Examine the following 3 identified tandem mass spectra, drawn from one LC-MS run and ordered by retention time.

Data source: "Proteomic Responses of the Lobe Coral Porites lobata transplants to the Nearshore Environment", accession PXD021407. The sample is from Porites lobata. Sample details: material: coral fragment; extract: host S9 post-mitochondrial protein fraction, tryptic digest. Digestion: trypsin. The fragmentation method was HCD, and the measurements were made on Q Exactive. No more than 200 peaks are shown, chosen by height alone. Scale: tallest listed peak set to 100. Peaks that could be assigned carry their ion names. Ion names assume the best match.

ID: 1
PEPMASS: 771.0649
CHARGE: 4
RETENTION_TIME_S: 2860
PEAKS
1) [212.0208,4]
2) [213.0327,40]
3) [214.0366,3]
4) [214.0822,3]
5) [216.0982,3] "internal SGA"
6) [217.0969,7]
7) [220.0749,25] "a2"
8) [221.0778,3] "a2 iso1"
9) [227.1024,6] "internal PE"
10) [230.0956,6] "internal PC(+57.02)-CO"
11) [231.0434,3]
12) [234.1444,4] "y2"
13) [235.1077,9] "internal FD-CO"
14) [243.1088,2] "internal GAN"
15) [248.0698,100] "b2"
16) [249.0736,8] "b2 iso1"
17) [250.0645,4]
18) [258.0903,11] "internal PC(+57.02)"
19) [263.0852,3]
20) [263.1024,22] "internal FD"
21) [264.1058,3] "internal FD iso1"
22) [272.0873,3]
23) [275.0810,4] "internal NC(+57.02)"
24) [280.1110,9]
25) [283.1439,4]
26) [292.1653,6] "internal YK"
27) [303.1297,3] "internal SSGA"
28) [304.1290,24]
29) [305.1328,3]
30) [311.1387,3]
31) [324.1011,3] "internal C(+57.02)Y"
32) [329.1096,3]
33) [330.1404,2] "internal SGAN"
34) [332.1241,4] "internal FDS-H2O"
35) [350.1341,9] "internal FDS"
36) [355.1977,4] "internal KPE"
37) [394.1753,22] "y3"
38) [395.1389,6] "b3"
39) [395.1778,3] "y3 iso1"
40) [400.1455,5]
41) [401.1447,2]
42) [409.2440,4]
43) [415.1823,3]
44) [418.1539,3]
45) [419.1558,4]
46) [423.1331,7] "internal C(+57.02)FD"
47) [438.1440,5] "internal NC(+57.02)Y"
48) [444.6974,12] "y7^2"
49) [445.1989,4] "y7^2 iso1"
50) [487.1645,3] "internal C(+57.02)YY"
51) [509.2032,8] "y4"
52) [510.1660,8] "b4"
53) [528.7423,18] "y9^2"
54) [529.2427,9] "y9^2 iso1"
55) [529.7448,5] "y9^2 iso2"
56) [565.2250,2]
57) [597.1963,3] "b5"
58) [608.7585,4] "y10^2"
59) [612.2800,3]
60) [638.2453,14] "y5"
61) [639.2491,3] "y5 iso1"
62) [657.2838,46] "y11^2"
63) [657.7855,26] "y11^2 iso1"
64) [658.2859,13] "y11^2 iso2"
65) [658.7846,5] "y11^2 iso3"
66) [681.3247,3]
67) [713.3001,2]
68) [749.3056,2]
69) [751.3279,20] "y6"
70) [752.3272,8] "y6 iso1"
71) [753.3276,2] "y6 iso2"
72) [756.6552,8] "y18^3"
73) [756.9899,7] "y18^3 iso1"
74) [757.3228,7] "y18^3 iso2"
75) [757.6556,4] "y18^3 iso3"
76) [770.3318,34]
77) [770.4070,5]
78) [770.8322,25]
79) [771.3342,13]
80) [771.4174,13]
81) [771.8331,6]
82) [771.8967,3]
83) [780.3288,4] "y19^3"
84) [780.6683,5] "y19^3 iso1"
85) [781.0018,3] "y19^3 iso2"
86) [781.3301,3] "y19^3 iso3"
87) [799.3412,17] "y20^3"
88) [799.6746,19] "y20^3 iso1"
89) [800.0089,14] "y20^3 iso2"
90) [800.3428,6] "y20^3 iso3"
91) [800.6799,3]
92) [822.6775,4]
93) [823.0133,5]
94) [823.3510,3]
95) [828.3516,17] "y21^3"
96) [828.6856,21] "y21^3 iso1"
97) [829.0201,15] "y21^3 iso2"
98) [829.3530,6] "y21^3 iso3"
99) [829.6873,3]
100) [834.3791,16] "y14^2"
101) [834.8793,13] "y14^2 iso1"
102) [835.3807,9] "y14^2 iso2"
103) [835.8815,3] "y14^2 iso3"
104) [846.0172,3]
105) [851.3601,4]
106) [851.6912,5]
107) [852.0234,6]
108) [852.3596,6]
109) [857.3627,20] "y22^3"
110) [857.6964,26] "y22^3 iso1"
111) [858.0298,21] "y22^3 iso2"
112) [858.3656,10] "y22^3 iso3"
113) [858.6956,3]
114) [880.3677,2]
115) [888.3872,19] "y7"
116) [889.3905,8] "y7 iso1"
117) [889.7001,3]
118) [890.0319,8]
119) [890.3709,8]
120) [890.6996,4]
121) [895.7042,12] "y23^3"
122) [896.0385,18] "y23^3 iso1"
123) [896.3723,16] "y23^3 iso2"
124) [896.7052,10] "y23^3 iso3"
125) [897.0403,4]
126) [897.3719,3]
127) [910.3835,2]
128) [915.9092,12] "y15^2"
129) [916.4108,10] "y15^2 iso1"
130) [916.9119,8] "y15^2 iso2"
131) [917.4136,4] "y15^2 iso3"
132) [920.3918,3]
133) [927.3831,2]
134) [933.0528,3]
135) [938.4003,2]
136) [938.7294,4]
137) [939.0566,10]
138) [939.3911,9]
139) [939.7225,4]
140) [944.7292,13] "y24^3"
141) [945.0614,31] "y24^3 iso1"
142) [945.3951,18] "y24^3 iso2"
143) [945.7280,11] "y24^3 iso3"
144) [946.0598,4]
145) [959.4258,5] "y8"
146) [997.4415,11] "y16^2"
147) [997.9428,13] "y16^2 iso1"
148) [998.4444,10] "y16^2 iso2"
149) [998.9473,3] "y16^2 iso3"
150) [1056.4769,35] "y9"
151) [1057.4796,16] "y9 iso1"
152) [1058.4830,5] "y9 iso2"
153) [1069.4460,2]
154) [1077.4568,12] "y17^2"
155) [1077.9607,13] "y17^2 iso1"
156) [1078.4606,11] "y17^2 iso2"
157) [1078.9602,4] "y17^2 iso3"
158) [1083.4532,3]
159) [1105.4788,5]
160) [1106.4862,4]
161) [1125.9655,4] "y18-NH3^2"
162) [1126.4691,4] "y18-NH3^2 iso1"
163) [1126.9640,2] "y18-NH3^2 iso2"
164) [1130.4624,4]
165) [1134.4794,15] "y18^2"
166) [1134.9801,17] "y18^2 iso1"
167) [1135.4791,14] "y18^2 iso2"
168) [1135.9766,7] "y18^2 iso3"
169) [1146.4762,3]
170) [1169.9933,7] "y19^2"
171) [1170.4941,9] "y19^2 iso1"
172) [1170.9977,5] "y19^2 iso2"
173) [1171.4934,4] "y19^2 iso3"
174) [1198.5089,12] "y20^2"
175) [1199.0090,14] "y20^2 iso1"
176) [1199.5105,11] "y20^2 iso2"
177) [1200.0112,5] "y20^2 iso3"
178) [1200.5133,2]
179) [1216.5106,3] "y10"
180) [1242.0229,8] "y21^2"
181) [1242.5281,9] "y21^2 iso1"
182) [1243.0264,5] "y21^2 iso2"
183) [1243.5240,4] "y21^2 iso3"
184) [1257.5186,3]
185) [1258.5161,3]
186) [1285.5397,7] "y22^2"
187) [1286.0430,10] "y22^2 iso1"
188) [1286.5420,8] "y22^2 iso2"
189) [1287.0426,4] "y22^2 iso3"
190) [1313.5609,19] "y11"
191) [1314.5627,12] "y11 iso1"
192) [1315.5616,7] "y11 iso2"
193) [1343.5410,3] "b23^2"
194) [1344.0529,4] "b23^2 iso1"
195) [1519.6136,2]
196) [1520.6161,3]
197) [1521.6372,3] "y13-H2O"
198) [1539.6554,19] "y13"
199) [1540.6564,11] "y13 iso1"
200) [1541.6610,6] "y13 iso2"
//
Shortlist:
* SC(+57.02)FDSSGANC(+57.02)YYKPEPC(+57.02)PAHLEDC(+57.02)SK isolated at M+2 (99%)

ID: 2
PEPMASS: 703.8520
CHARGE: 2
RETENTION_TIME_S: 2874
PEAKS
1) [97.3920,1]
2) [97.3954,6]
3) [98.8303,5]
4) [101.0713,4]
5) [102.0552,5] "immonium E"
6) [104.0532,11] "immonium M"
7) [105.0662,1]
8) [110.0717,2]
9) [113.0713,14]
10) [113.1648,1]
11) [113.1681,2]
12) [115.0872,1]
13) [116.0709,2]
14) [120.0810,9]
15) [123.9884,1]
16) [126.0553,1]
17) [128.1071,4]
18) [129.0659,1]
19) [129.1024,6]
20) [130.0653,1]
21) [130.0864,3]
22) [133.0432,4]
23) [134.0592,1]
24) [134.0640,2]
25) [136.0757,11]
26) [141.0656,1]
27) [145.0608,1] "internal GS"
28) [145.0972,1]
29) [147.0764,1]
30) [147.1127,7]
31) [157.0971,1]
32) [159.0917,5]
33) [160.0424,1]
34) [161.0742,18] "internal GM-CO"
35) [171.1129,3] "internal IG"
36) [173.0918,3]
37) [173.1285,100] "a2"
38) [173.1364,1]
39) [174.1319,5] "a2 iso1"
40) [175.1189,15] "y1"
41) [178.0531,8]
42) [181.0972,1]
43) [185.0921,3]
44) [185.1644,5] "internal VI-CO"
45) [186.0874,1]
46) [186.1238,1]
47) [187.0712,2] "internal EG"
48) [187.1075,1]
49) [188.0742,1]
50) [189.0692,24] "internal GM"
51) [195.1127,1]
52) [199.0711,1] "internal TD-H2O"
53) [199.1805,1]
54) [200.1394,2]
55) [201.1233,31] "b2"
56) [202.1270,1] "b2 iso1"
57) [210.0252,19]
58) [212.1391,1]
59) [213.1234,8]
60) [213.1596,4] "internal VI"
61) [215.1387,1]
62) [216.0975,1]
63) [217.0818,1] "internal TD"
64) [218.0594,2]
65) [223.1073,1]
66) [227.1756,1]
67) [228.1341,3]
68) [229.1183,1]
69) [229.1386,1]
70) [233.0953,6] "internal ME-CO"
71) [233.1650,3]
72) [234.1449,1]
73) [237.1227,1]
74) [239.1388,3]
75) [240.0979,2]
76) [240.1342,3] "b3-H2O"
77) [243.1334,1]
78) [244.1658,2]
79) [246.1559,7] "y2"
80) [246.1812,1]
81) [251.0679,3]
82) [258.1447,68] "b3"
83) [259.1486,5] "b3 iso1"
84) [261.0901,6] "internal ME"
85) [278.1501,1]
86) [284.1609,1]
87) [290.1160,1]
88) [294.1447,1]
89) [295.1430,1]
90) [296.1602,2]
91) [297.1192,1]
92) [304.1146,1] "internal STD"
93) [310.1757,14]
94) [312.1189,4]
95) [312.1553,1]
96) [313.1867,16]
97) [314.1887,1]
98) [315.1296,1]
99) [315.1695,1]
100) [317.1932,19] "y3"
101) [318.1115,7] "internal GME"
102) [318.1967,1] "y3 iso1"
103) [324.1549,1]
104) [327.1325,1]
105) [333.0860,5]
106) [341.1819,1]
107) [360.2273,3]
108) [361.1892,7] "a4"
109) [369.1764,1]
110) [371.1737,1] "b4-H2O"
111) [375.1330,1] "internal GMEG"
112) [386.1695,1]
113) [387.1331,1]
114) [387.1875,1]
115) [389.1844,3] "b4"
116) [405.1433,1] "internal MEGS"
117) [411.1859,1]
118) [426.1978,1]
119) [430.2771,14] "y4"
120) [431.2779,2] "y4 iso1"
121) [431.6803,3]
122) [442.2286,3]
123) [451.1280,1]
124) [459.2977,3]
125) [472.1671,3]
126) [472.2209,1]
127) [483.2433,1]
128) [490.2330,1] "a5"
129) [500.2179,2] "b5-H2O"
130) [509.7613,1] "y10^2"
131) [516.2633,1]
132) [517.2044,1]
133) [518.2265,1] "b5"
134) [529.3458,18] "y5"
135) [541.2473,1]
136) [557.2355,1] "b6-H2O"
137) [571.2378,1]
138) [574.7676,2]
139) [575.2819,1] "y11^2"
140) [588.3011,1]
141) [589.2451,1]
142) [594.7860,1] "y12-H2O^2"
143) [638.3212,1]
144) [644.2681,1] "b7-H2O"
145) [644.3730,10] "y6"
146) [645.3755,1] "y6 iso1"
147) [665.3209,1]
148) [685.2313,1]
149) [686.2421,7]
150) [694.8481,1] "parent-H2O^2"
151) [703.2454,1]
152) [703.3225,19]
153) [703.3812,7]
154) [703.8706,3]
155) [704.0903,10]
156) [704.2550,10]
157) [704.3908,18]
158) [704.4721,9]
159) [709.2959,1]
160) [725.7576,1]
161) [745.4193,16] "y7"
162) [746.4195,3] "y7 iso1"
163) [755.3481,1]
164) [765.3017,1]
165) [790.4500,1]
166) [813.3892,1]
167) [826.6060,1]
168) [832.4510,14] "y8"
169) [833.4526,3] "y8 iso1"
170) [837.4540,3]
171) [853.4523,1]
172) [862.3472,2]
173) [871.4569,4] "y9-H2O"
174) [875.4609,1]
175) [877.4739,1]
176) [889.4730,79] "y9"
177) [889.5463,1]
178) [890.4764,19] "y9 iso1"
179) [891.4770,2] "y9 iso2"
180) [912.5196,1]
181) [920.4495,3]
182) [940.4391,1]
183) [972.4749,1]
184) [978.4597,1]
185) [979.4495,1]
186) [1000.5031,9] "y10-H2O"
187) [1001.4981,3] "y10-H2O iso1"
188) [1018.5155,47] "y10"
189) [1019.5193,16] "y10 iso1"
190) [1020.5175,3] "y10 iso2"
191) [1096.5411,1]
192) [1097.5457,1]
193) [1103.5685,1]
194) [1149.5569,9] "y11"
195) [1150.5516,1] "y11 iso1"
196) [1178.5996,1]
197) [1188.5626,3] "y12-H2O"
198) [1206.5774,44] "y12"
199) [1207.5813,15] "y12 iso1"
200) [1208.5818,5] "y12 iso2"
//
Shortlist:
* SIGMEGSTDVIAAR (99%)

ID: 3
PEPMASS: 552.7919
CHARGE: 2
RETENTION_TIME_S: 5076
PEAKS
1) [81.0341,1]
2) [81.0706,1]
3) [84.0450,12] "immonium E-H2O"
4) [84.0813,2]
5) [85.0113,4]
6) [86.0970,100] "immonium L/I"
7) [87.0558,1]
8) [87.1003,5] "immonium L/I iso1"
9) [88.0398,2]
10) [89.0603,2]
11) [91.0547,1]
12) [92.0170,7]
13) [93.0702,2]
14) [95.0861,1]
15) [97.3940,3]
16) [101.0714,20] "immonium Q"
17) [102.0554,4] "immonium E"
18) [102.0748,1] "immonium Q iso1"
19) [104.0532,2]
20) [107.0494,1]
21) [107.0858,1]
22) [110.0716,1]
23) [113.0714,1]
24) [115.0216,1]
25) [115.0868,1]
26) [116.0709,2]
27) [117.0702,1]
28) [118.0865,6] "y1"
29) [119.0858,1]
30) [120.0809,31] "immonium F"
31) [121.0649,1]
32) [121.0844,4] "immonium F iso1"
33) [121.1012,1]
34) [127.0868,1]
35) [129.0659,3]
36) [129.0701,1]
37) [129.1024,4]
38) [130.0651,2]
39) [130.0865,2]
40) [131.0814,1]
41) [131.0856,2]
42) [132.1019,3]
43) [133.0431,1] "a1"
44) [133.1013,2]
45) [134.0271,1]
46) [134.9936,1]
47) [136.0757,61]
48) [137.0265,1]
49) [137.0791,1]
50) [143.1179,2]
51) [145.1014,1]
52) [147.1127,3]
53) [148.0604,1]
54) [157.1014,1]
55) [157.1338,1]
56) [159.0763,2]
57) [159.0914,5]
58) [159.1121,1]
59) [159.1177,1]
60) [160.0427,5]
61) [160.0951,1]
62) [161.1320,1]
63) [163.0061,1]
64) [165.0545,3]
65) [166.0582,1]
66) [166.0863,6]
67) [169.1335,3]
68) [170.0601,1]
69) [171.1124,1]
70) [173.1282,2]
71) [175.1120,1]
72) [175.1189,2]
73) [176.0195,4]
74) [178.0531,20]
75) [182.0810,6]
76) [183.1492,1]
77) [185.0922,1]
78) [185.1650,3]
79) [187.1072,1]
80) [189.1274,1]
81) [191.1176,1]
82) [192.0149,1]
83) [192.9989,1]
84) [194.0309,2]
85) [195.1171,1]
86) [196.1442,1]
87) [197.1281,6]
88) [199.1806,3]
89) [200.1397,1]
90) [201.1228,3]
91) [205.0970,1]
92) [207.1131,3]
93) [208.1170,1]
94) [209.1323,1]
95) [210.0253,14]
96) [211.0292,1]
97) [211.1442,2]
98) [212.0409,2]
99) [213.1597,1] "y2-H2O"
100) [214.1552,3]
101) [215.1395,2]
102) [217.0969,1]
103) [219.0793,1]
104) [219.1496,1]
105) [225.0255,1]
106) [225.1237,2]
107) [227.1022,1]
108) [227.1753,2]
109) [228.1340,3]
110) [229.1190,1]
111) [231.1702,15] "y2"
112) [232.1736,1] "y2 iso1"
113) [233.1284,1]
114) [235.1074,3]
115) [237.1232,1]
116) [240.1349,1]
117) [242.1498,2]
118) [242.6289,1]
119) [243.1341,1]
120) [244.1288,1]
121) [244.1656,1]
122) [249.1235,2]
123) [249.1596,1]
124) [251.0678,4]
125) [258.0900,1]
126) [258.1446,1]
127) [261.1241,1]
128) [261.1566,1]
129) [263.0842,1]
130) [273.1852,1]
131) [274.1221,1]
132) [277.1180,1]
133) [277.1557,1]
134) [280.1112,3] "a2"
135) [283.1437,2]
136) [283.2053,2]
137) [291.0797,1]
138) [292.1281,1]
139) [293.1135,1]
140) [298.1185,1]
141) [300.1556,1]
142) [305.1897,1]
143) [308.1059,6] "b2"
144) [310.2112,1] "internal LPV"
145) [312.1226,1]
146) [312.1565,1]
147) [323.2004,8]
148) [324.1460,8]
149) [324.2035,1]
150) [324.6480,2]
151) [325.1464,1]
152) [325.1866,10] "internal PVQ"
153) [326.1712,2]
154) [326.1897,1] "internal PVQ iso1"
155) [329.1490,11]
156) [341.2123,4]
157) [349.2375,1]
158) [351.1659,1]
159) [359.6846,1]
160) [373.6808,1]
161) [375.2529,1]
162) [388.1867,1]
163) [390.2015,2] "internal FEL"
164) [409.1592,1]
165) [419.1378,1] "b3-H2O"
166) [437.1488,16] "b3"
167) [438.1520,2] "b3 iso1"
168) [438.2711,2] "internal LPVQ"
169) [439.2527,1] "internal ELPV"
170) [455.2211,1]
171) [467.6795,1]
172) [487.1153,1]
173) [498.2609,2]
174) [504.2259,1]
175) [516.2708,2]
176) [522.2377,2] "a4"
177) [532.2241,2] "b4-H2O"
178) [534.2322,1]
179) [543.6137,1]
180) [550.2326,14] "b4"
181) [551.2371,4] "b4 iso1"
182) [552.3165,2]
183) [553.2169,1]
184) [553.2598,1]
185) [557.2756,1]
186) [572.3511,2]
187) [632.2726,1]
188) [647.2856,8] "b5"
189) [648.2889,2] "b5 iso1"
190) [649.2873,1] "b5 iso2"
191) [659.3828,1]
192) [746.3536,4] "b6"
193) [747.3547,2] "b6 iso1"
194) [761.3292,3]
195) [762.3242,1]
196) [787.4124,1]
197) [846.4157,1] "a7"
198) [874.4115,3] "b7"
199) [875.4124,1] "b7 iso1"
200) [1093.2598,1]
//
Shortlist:
* C(+57.02)FELPVQIV (99%)